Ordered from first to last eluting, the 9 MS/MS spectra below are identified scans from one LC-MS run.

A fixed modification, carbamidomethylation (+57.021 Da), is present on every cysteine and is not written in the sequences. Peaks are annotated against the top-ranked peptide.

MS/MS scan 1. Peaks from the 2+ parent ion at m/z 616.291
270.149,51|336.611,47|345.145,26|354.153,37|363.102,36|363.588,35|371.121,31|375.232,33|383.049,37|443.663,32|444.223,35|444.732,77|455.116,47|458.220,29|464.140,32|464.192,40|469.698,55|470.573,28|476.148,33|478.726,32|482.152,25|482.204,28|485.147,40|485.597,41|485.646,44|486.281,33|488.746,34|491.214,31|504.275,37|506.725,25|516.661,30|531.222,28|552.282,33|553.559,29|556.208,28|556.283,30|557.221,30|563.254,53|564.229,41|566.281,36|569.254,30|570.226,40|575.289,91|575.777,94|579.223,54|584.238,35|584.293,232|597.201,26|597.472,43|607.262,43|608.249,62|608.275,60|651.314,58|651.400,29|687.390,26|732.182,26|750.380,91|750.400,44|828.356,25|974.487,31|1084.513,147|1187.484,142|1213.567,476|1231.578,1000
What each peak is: 1231.578 precursor; 584.293 precursor-CH4SO++; 1084.513 y9-H2O; 750.380 y6; 651.314 y5; 563.254 b5-H2O; 464.192 b4-H2O; 504.275 y4; 444.223 y7++; 375.232 y3; 478.726 y8-H2O++; 974.487 y8; 482.204 b4; 345.145 b3
Leading candidate: EQSHVM[+15.9949]ETVR
Probability correct: 0.90
Formula: C49H82N16O19S

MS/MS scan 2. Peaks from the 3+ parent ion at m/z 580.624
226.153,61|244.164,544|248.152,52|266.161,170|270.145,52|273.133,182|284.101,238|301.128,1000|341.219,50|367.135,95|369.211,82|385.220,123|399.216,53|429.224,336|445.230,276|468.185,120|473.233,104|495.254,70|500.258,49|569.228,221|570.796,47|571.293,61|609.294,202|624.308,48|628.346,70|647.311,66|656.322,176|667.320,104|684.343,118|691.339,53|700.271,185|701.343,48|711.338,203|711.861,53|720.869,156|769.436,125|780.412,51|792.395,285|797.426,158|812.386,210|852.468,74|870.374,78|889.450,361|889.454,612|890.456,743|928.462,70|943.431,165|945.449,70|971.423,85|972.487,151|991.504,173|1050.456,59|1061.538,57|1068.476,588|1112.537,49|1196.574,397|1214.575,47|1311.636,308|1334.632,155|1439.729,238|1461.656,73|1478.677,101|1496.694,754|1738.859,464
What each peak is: 301.128 b2; 1496.694 b13; 244.164 y2; 1196.574 y11-H2O; 429.224 b3; 1311.636 y12; 1439.729 y13; 812.386 y7; 711.338 y6; 273.133 a2; 656.322 y12++; 266.161 int(HK); 943.431 y8; 797.426 b7; 769.436 a7; 468.185 int(THND); 684.343 b6; 473.233 y4; 667.320 b6-NH3; 1478.677 b13-H2O; 367.135 int(HND); 369.211 int(PTGL); 928.462 b8; 647.311 y12-H2O++; 226.153 y2-H2O; 691.339 b12++; 399.216 b7++; 711.861 y13-NH3++; 780.412 b7-NH3; 1112.537 b10-H2O; 1214.575 y11
Leading candidate: YHKPTGLMTTHNDPK
Probability correct: 0.99
Formula: C76H118N22O23S

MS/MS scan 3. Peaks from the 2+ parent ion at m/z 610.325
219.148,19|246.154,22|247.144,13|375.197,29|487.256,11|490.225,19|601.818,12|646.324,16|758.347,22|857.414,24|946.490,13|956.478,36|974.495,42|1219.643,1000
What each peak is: 1219.643 precursor; 974.495 b8; 956.478 b8-H2O; 375.197 y3; 857.414 y7-NH3; 758.347 y6-NH3; 246.154 y2; 219.148 a2; 490.225 y4; 646.324 y5; 247.144 b2; 601.818 precursor-NH3++; 487.256 y8++
Leading candidate: FVVVERDEAR
Probability correct: 0.99
Formula: C53H86N16O17

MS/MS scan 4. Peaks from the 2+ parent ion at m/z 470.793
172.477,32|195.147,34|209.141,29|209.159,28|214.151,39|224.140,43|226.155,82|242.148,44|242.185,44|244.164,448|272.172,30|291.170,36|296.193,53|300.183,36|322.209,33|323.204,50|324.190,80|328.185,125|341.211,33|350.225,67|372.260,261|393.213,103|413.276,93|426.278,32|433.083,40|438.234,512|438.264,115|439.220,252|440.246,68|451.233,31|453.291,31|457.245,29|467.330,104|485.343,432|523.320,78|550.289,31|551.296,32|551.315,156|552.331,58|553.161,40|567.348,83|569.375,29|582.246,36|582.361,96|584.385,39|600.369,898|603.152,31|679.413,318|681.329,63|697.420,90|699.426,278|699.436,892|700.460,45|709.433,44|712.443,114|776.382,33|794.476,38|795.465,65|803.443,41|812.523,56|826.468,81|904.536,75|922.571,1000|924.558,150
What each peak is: 600.369 y5; 699.436 y6; 438.234 b4-H2O; 244.164 y2; 485.343 y4; 679.413 b6-H2O; 372.260 y3; 439.220 b4-NH3; 551.315 b5-H2O; 328.185 int(LVD); 467.330 y4-H2O; 582.361 y5-H2O; 697.420 b6; 226.155 y2-H2O; 324.190 b3-NH3; 350.225 y6++; 812.523 y7; 323.204 b3-H2O; 242.148 b2; 242.185 int(LK); 224.140 b2-H2O; 214.151 a2; 794.476 b7
Leading candidate: QLVDLKPK
Probability correct: 0.99
Formula: C43H77N11O12

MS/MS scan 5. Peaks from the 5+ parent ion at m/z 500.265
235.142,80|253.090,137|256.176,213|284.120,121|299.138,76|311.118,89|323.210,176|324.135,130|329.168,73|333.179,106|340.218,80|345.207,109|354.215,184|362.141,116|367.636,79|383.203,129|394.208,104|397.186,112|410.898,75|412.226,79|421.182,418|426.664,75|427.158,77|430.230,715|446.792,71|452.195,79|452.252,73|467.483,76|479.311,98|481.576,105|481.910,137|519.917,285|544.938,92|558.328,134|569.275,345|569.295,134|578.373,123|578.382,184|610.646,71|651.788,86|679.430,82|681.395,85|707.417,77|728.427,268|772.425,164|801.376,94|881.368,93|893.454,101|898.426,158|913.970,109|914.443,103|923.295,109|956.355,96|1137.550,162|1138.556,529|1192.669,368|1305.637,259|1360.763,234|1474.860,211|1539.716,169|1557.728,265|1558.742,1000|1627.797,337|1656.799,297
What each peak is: 430.230 y4; 421.182 int(DPAH); 1192.669 y11; 569.275 b10++; 1656.799 b15; 519.917 b14+++; 728.427 y7; 1557.728 b14; 1305.637 b12; 1360.763 y13; 256.176 b2; 354.215 b6++; 323.210 int(PPK); 1539.716 b14-H2O; 1137.550 b10; 481.910 b13+++ isotope; 558.328 y5; 578.373 b5; 345.207 b6-H2O++; 913.970 b17++; 333.179 y3; 481.576 b13+++; 479.311 int(RPPK); 679.430 a6; 412.226 y4-H2O; 707.417 b6; 452.252 int(PPKE)
Leading candidate: VRPPKEGEEDPAHDVLGLKPGEK
Probability correct: 0.99
Formula: C109H177N31O36

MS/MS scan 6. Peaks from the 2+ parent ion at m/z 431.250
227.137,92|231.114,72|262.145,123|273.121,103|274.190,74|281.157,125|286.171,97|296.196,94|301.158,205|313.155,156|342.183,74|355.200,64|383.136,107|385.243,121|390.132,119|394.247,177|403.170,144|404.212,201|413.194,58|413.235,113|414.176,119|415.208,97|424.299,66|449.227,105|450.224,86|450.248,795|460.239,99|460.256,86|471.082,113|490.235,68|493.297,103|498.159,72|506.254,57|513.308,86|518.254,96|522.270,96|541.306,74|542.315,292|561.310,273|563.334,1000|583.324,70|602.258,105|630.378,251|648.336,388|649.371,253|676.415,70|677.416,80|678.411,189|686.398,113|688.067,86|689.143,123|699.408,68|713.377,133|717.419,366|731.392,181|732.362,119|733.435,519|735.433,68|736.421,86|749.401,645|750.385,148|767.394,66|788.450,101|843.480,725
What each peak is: 563.334 y4; 450.248 y3; 733.435 y6; 394.247 b4-H2O; 281.157 b3-H2O; 541.306 b5-H2O; 676.415 y5
Leading candidate: QGLLFQR
Probability correct: 0.95
Formula: C39H64N12O10

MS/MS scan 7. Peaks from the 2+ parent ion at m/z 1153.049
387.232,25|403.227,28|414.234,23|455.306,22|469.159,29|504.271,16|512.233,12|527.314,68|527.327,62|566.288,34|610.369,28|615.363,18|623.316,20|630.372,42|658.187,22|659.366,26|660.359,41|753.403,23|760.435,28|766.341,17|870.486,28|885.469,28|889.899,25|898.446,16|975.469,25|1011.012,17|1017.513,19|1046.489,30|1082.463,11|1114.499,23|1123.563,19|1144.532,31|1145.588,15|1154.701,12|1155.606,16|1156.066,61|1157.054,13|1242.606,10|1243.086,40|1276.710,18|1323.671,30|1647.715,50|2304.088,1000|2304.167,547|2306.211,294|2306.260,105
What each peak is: 527.314 b5; 1647.715 y14; 566.288 y4; 1144.532 precursor-NH3++; 1046.489 y18++; 403.227 y3; 889.899 y15++; 414.234 b4; 623.316 y5
Leading candidate: NVSLLMPEPYQSAHDGYLDR
Probability correct: 0.90
Formula: C101H153N27O33S

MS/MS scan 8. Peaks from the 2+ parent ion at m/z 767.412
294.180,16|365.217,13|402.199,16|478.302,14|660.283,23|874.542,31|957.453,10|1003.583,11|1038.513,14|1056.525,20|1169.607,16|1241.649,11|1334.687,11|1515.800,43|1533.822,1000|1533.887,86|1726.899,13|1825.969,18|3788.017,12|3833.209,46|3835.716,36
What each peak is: 1533.822 precursor; 874.542 y8; 660.283 b6; 1056.525 b10; 402.199 b4; 1169.607 b11; 294.180 y2; 1038.513 b10-H2O; 478.302 y4; 365.217 y3; 1003.583 y9; 1334.687 y12; 957.453 b9
Leading candidate: KASDEEPLSVLAFK
Probability correct: 0.90
Formula: C69H112N16O23

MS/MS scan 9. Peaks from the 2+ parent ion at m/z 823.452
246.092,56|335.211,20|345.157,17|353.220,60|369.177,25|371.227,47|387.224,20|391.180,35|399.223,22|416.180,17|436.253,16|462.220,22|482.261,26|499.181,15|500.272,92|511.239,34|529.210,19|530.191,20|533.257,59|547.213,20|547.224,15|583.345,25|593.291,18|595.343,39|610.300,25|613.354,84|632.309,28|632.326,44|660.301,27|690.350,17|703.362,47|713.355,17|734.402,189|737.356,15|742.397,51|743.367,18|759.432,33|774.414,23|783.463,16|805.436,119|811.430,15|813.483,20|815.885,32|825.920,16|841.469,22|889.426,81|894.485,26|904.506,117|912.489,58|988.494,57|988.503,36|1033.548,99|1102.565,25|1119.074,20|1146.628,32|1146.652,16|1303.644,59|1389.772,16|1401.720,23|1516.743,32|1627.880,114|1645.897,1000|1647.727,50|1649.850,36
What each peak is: 1645.897 precursor; 734.402 y6; 805.436 y7; 904.506 y8; 1033.548 y9; 500.272 b4; 613.354 b5; 353.220 b3-H2O; 742.397 b6; 371.227 b3; 595.343 b5-H2O; 1146.628 y10; 894.485 b8-H2O; 482.261 b4-H2O; 841.469 b7
Leading candidate: EKLEIEVAPIAFMR
Probability correct: 0.90
Formula: C75H124N18O21S

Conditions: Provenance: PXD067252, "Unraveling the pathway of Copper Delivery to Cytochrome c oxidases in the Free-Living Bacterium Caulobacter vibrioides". Sample species: Caulobacter vibrioides NA1000. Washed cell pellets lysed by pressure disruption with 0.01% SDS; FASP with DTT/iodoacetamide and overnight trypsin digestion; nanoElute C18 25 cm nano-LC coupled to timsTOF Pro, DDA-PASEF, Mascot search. Sample conditions: strain: NA1000; material: whole cells. For digestion, trypsin was used. Acquisition was done on timsTOF Pro.